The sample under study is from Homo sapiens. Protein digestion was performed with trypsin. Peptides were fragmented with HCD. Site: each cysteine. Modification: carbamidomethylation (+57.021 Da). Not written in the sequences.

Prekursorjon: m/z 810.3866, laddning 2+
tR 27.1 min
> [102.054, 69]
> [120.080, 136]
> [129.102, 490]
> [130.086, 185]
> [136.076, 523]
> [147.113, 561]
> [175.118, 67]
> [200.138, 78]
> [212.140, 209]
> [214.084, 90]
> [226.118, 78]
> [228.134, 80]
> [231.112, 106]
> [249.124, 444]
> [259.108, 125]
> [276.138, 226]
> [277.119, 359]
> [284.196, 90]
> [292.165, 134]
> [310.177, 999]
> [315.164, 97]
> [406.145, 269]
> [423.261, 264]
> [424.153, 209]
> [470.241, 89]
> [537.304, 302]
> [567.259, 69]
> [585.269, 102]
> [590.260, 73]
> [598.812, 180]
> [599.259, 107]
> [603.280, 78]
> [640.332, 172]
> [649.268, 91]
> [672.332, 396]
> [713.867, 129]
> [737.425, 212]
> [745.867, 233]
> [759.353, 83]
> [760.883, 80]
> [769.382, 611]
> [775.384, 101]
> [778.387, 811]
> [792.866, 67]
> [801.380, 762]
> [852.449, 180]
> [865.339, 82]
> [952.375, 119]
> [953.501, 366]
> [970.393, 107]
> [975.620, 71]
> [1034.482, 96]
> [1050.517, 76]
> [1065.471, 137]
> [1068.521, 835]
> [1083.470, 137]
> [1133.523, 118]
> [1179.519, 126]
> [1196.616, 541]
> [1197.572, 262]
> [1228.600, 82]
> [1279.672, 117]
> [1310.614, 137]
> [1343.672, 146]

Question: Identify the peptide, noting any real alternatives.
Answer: EFM(+15.99)KDTDSINLYK
Estimated confidence: very high, 99%

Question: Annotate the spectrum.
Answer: 147.11 [y1] | 310.18 [y2] | 423.26 [y3] | 537.30 [y4] | 737.43 [y6] | 852.45 [y7] | 953.50 [y8] | 1068.52 [y9] | 1196.62 [y10] | 598.81 [y10(2+)] | 1343.67 [y11] | 672.33 [y11(2+)] | 745.87 [y12(2+)] | 277.12 [b2] | 424.15 [b3] | 970.39 [b8] | 1083.47 [b9] | 599.26 [b10(2+)] | 1310.61 [b11] | 129.10 [y1-18] | 130.09 [y1-17] | 292.17 [y2-18] | 1050.52 [y9-18] | 640.33 [y11-64(2+)] | 713.87 [y12-64(2+)] | 259.11 [b2-18] | 406.15 [b3-18] | 603.28 [b5-64] | 649.27 [b5-18] | 865.34 [b7-18] | 952.38 [b8-18] | 1065.47 [b9-18] | 1179.52 [b10-18] | 590.26 [b10-18(2+)] | 102.05 [a1] | 249.12 [a2] | 778.39 [parent-64(2+)] | 801.38 [parent-18(2+)] | 200.14 [internal IN-28] | 228.13 [internal IN] | 276.14 [internal M(+15.99)K] | 120.08 [imm. F] | 136.08 [imm. Y]

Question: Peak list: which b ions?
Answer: b2, b3, b8, b9, b10 and b11.

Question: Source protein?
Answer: Exportin-1 (XPO1, O14980), residues 443 to 455.